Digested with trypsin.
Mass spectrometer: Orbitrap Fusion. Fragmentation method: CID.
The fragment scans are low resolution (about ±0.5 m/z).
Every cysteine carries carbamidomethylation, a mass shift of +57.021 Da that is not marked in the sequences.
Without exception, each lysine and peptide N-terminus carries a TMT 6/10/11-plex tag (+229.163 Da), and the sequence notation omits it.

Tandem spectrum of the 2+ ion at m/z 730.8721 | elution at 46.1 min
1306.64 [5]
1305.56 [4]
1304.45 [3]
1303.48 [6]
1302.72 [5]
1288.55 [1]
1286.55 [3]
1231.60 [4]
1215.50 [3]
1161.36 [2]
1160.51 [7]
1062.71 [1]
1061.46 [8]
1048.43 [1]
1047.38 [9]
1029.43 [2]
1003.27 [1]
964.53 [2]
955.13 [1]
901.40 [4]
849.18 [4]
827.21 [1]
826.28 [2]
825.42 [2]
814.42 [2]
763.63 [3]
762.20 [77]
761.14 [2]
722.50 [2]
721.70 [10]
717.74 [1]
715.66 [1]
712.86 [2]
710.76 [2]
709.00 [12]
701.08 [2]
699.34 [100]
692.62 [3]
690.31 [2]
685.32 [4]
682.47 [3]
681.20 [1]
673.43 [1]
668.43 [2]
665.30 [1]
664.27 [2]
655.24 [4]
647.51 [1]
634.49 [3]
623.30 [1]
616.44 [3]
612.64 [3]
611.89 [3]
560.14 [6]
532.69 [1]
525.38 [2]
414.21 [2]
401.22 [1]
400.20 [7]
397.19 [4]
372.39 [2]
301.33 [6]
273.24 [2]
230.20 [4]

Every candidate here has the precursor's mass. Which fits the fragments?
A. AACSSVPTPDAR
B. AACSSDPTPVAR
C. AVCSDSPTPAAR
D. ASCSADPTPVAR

Which one? C, AVCSDSPTPAAR. b and y ions matched to peaks: 7 for A, 6 for B, 16 for C and 6 for D.

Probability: 99%
Peak identities: 273.24 a1; 301.33 b1; 372.39 a2; 397.19 y4-NH3; 400.20 b2; 401.22 b2 13C; 414.21 y4; 560.14 b3; 699.34 y7; 721.70 p-H2O(2+); 762.20 b5; 814.42 y8; 849.18 b6; 901.40 y9; 1047.38 b8; 1048.43 b8 13C; 1061.46 y10; 1160.51 y11; 1161.36 y11 13C; 1215.50 b10; 1286.55 b11